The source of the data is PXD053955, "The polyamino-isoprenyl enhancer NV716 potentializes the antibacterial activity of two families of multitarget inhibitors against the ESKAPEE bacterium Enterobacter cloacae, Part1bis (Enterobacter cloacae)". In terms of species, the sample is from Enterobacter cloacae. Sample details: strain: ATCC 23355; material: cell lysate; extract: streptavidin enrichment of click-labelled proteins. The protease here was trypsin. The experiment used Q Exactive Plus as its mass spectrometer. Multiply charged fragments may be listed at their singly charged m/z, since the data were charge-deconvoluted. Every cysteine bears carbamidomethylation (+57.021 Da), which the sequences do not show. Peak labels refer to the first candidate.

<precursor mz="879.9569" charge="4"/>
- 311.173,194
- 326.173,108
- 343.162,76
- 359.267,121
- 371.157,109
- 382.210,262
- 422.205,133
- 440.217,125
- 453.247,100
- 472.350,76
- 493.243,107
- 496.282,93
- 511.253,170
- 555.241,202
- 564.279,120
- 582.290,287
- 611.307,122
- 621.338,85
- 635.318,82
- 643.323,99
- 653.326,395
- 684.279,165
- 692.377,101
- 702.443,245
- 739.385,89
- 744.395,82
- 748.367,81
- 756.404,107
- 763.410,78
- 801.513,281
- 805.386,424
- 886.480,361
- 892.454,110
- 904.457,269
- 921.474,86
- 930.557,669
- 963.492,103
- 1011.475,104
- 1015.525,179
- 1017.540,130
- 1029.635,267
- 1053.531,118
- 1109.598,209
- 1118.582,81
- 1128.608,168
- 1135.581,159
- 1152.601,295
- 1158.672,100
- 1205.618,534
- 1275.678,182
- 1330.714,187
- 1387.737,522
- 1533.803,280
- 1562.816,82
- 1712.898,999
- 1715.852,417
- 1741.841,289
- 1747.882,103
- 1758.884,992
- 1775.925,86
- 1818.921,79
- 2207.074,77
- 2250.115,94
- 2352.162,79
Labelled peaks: -
Candidates, best first: no peptide assigned